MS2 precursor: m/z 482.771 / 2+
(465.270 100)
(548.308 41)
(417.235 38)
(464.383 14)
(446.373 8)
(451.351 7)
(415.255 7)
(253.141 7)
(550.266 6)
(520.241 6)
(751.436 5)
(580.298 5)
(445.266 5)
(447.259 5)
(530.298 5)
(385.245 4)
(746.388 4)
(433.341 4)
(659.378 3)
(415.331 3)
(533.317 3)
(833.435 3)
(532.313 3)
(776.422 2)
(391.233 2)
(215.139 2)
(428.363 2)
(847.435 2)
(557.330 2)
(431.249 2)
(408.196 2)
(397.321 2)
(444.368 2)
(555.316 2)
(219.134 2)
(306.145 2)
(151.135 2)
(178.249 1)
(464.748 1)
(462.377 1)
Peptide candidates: {"SLLAYDLGL": "confident"}
Molecular formula: C45H73N9O14 | Calculated monoisotopic mass: 963.5277 Da | Bonds covered: 4 of 8 | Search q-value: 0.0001 | Protein: Myeloid cell nuclear differentiation antigen (MNDA, P41218) | Protein positions: 27-35
Fragment matches: 417.235: y(4), 580.298: y(5), 385.245: b(4), 548.308: b(5), 776.422: b(7), 833.435: b(8), 530.298: b(5)-H2O
Apparently also in the isolation window: SAFPFPVTV, 2+, precursor 482.76. Ions: 219.134: y(2), 306.145: b(3), 415.255: y(4), 550.266: b(5), 659.378: y(6), 746.388: b(7), 847.435: b(8)

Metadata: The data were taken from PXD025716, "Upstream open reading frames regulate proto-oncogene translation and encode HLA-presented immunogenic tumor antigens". The sample originates from Homo sapiens. The sample: material: CD34-enriched hematopoietic progenitor cells from mobilized blood; clinical group: benign (no hematological malignancy); extract: HLA class I peptides (W6/32 immunoaffinity); method: nano-LC-MS/MS, Orbitrap Fusion Lumos, CID, positive. Sample preparation did not include digestion with a protease. Ions fragmented via CID.